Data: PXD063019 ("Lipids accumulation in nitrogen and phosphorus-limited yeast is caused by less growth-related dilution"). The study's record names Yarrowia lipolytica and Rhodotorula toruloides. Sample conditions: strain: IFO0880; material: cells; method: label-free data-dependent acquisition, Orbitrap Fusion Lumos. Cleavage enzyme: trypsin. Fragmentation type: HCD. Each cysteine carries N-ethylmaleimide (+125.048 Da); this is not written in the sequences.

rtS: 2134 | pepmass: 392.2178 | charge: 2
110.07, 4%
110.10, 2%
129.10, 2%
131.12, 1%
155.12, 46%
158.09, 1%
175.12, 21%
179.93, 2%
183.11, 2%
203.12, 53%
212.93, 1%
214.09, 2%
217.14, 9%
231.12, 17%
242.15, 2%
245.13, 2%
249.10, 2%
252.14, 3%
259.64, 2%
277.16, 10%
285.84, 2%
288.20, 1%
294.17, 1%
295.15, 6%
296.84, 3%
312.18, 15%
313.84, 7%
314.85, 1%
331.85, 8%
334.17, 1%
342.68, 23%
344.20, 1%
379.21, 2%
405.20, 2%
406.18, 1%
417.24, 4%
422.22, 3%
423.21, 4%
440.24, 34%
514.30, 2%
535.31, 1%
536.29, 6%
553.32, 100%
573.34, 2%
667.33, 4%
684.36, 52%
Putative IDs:
1. VMLAGHR, probability 0.70
2. VMALGHR, probability 0.05
3. none of these, probability 0.25
Interpreted peaks for the first candidate:
- 553.32: y5
- 203.12: a2
- 684.36: y6
- 440.24: y4
- 342.68: y6++
- 175.12: y1
- 231.12: b2
- 312.18: y2
- 277.16: y5++
- 217.14: int ML-CO
- 295.15: y2-NH3
- 536.29: y5-NH3
- 423.21: y4-NH3
- 667.33: y6-NH3
- 110.07: immonium H
- 422.22: y4-H2O
- 245.13: int ML
- 379.21: int LAGH
- 242.15: int LAG
- 334.17: y6-NH3++
- 294.17: y2-H2O
- 158.09: y1-NH3
- 344.20: b3